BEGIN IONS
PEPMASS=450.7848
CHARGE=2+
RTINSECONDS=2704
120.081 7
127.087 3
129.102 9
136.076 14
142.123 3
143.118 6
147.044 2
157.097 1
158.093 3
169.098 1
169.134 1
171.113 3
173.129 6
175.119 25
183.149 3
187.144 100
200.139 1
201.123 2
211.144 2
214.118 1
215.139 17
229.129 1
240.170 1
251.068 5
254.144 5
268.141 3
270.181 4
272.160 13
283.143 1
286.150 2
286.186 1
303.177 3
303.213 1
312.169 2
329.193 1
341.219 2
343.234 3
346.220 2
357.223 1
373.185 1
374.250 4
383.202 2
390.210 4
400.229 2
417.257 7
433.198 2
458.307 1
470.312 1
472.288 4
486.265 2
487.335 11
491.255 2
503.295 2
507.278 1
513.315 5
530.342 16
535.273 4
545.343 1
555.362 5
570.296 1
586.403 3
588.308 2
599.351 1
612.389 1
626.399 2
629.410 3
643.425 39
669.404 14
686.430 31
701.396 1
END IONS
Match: TLGVLAK[+43.0058]R (prob. 0.90)
Calculated monoisotopic mass: 899.5553 Da | Error: -0.2 ppm | Bond coverage: 6 of 7 | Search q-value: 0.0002 | Protein: Uncharacterized protein (PTSG_06936, F2UF84) | Location: 538-545 | Order taken from the database: T1-L2
Identified fragments: y1 (175.119) | y2 (346.220) | y3 (417.257) | y4 (530.342) | y5 (629.410) | y6 (686.430) | b2 (215.139) | b3 (272.160) | y1-NH3 (158.093) | y2-NH3 (329.193) | y3-NH3 (400.229) | y4-NH3 (513.315) | y5-NH3 (612.389) | y6-NH3 (669.404) | a2 (187.144) | int(GV-CO) (129.102) | int(LG-CO) (143.118) | int(GV) (157.097) | int(LG) (171.113) | int(LGV) (270.181) | int(GVLA) (341.219)

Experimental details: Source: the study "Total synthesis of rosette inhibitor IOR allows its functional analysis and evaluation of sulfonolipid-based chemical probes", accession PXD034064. Cleaved with trypsin.